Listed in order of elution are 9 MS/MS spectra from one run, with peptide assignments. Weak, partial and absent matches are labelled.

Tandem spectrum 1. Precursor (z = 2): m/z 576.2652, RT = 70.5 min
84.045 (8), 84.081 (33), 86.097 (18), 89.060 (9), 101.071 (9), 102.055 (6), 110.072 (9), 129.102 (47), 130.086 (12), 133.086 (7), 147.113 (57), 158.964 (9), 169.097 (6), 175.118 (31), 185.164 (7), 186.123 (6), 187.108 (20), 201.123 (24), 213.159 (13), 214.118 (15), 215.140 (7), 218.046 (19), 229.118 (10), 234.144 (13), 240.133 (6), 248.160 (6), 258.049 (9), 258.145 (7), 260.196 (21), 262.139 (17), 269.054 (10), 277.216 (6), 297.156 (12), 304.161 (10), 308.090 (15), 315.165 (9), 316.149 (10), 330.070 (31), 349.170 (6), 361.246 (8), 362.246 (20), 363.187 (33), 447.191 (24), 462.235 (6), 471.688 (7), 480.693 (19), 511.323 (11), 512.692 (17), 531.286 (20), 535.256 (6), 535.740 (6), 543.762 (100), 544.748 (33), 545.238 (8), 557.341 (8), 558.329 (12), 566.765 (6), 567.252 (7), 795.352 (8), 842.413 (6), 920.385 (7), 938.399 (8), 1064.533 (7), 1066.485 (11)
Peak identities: 84.045: imm E-H2O, 84.081: imm K-NH3, 86.097: imm L/I, 101.071: imm Q, 102.055: imm E, 129.102: y1-H2O, 130.086: y1-NH3, 147.113: y1, 201.123: a2, 229.118: b2, 260.196: y2, 567.252: prec-H2O(2+), 795.352: y7
First choice: VEQGSDM[Oxidation]EIK (confidence 65%)

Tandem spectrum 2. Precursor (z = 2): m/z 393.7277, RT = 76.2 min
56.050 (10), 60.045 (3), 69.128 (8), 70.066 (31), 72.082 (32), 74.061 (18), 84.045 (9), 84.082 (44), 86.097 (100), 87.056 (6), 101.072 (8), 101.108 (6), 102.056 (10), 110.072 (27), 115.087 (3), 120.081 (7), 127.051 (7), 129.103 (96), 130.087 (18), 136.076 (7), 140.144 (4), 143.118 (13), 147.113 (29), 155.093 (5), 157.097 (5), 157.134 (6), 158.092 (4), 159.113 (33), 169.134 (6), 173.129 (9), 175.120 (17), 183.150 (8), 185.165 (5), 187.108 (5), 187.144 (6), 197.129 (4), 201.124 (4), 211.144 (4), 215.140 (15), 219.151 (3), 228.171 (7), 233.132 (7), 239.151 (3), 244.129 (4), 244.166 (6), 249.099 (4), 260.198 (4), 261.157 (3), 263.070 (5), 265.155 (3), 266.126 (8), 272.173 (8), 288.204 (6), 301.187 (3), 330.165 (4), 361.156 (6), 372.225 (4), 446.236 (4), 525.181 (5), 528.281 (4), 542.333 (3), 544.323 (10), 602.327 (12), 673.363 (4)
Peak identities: 84.082: imm K-NH3, 86.097: imm L/I, 87.056: imm N, 101.108: imm K, 129.103: y1-H2O, 130.087: y1-NH3, 147.113: y1, 157.134: a2, 244.129: y2-NH3, 261.157: y2, 602.327: y5, 673.363: y6
First choice: LANLNNK (confidence 65%)

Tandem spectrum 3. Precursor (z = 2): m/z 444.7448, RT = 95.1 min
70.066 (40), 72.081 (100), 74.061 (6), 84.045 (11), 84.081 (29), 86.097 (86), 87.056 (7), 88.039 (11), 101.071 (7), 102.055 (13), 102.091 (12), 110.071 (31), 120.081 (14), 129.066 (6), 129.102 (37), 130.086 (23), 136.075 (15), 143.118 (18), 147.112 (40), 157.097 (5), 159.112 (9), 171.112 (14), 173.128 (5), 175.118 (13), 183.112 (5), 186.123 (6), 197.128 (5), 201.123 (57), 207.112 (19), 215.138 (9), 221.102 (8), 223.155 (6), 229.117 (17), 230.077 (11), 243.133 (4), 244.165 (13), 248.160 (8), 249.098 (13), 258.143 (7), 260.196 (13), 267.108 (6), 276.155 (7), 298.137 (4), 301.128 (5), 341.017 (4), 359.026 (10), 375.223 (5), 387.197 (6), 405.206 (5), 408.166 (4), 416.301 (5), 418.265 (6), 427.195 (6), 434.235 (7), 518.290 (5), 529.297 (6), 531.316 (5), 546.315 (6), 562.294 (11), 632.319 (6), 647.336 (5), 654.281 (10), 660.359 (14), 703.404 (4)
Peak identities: 74.061: imm T, 84.045: imm Q-NH3, 84.081: imm K-NH3, 86.097: imm L/I, 87.056: imm N, 88.039: a1, 101.071: imm Q, 129.102: y1-H2O, 130.086: y1-NH3, 147.112: y1, 201.123: y4-NH3(2+), 230.077: b2, 248.160: y2, 418.265: y4, 529.297: y5-NH3
First choice: DNIQGITK (confidence 75%)

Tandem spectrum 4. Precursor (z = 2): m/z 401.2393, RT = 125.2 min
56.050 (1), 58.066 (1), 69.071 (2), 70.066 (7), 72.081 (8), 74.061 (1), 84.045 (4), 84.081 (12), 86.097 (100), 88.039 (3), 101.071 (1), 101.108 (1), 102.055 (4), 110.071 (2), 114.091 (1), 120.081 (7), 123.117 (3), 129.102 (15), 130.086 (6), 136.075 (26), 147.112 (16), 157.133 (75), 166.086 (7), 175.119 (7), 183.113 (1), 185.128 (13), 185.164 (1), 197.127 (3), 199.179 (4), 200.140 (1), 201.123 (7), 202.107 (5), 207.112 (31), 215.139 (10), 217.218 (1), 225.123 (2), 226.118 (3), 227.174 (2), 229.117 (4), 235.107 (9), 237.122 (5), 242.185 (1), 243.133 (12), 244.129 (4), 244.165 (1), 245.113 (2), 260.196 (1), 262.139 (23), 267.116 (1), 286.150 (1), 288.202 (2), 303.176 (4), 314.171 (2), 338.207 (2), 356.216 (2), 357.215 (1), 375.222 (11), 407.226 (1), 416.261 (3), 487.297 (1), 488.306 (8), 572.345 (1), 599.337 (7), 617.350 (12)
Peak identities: 84.045: imm E-H2O, 84.081: imm K-NH3, 86.097: imm L/I, 88.039: imm D, 101.108: imm K, 102.055: imm E, 129.102: y1-H2O, 130.086: y1-NH3, 147.112: y1, 157.133: a2, 185.128: b2, 199.179: internal LL-CO, 201.123: internal LD-CO, 215.139: internal IE-CO, 225.123: internal IE-H2O, 227.174: internal LL, 229.117: internal LD, 243.133: internal IE, 244.129: y2-H2O, 245.113: y2-NH3, 262.139: y2, 314.171: b3, 338.207: internal IEL-H2O, 356.216: internal IEL, 357.215: y3-H2O, 375.222: y3, 488.306: y4, 599.337: y5-H2O, 617.350: y5
First choice: AIELLDK (confidence 80%)

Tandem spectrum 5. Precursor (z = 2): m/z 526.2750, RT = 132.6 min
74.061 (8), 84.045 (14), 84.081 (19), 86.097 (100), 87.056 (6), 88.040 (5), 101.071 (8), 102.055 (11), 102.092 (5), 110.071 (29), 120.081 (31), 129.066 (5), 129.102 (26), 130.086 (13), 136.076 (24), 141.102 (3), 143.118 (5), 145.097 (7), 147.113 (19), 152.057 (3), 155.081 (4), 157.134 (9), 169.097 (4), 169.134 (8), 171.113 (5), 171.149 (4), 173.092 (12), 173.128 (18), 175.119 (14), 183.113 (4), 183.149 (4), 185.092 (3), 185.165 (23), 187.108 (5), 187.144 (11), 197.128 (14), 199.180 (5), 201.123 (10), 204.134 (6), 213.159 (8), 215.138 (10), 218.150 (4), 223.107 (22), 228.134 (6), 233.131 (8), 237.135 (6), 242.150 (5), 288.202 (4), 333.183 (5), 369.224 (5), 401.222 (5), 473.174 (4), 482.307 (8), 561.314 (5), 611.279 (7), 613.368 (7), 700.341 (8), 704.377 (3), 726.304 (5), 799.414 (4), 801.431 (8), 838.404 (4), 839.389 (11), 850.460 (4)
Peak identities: 86.097: imm L/I, 88.040: imm D, 136.076: imm Y, 175.119: y1, 185.165: a2, 213.159: b2, 611.279: y5, 726.304: y6, 839.389: y7
First choice: LVLDYDSAR (confidence 85%)

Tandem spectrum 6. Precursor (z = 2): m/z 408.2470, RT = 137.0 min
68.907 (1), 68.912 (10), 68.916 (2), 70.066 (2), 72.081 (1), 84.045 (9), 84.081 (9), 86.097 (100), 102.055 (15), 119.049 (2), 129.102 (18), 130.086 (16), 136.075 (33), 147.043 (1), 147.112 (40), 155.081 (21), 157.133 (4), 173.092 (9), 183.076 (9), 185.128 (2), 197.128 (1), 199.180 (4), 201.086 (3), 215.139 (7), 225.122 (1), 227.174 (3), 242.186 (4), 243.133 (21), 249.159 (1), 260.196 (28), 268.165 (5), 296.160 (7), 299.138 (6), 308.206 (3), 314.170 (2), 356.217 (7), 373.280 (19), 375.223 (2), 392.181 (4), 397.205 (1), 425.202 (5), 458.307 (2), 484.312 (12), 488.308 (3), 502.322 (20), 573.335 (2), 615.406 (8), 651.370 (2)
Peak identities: 84.045: imm E-H2O, 84.081: imm K-NH3, 86.097: imm L/I, 102.055: a1, 129.102: y1-H2O, 130.086: y1-NH3, 147.112: y1, 157.133: internal AL-CO, 173.092: a2, 183.076: b2-H2O, 185.128: internal AL, 199.180: internal LL-CO, 201.086: b2, 215.139: internal LE-CO, 225.122: internal LE-H2O, 227.174: internal LL, 242.186: y2-H2O, 243.133: internal LE, 260.196: y2, 296.160: b3-H2O, 308.206: y5(2+), 314.170: b3, 356.217: internal LEL, 373.280: y3, 425.202: b4-H2O, 484.312: y4-H2O, 502.322: y4, 615.406: y5, 651.370: b6-H2O
First choice: EALELLK (confidence 40%); else EALELIK (confidence 40%)
Leucine and isoleucine cannot be told apart here.

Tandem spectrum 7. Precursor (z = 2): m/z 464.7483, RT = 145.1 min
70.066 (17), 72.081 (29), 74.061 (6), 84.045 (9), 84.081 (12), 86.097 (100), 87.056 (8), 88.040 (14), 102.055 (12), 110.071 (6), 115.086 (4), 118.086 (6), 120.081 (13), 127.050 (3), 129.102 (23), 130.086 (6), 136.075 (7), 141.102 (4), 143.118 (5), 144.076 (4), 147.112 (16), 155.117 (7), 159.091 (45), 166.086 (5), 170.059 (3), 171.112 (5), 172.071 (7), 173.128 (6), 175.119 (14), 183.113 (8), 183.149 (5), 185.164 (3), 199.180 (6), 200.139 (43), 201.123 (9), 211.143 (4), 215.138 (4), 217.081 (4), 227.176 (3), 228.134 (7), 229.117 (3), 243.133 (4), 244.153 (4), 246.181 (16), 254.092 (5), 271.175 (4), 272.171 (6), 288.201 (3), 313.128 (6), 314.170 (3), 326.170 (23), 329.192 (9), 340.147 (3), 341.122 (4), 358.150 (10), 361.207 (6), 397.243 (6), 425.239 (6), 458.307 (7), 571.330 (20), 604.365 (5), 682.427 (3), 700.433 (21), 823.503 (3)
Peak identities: 70.066: imm P, 72.081: imm V, 84.081: imm K-NH3, 86.097: imm L/I, 87.056: a1, 88.040: imm D, 129.102: y1-H2O, 130.086: y1-NH3, 144.076: a2, 147.112: y1, 159.091: imm W, 172.071: b2, 246.181: y2, 326.170: internal PLD, 341.122: b3-NH3, 358.150: b3, 361.207: y3, 425.239: internal PLDV
First choice: NGWPLDVK (confidence 30%)

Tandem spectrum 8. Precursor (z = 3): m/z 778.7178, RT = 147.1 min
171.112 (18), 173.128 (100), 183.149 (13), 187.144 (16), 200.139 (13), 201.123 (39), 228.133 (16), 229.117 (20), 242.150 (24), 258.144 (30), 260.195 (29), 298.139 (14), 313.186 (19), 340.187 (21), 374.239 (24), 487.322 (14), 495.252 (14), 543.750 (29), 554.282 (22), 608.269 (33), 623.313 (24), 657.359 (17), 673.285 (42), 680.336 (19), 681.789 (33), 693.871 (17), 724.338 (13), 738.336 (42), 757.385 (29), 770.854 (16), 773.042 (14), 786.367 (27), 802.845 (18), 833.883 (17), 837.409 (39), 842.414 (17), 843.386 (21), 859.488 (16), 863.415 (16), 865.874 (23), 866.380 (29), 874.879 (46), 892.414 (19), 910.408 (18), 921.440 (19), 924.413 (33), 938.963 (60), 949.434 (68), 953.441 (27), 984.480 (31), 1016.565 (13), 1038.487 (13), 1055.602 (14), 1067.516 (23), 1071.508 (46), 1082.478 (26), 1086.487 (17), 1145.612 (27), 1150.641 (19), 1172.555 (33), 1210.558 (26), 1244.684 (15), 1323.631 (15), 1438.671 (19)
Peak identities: 173.128: a2, 200.139: y2-H2O, 201.123: b2, 242.150: internal LGA, 258.144: b3, 298.139: internal AEP, 340.187: internal EPL, 495.252: y5, 554.282: internal PLEVD, 623.313: y6, 680.336: y7, 773.042: prec-NH3(3+), 833.883: y16(2+), 938.963: y18(2+), 953.441: y10, 1067.516: y21(2+), 1082.478: y11, 1210.558: y12, 1323.631: y13, 1438.671: y14
First choice: SLGAEPLEVDIKESGEGQGGYAK (confidence 99%)
Likely interfering peptide: TREGNDLYHEM[Oxidation]IESGVINLK, 3+, precursor 778.72. Ions: 260.195: y2, 374.239: y3, 487.322: y4, 673.285: b6, 786.367: b7, 859.488: y8, 949.434: b8, 1086.487: b9

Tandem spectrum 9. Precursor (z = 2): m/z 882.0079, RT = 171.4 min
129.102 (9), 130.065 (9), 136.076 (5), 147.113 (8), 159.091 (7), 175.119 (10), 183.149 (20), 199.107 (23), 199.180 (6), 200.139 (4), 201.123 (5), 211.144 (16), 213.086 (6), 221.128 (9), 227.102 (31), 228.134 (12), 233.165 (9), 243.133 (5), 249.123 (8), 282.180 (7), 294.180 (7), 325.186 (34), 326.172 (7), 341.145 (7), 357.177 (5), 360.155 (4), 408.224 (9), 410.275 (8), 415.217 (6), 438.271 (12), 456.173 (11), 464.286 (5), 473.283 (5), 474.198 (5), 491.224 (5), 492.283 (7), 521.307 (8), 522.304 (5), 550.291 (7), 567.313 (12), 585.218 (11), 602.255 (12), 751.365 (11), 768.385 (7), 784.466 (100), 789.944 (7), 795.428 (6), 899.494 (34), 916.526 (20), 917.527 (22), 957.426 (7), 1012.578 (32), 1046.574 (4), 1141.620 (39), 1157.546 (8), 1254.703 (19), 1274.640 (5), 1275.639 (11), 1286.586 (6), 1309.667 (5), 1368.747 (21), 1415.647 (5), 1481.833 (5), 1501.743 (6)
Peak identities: 129.102: y1-H2O, 147.113: y1, 200.139: a2, 228.134: b2, 325.186: b3, 492.283: b5-NH3, 1254.703: y12
First choice: QVPALVRLAAFHQGAGK (confidence 35%)

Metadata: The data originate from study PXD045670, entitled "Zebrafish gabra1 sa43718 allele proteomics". Derived from Danio rerio. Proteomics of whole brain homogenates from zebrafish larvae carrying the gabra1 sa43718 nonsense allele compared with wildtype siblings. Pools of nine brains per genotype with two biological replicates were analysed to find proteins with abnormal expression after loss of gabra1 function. Recorded for this sample: material: whole brain homogenate. Digest: trypsin. What were the spectra measured on? Q Exactive.